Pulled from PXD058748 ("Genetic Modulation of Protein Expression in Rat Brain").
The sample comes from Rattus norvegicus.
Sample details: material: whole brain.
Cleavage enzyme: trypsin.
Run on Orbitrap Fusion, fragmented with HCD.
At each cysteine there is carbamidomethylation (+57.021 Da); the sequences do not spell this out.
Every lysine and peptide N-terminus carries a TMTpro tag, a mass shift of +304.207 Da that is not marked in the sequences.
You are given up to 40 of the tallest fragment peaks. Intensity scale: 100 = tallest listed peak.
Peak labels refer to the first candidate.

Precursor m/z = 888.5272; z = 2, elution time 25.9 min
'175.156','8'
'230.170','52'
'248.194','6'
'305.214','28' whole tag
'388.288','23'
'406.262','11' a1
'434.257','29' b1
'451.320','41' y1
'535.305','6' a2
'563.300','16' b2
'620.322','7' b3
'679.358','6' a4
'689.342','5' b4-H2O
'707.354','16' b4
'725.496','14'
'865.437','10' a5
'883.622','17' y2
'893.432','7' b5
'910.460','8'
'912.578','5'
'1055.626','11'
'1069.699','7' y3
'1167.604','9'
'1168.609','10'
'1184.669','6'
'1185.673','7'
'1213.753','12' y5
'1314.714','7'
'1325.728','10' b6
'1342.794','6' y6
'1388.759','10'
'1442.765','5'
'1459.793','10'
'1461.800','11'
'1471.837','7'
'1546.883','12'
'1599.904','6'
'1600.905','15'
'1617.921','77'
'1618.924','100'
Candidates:
  EEGSWKK: 0.99
Molecular formula: C62[13C]21H133N13[15N]6O22
Calculated mass: 1775.0399 Da
Cleavages seen: 6 of 6
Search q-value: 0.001
Organism: Rattus norvegicus
Order not fixed by the main ion series: none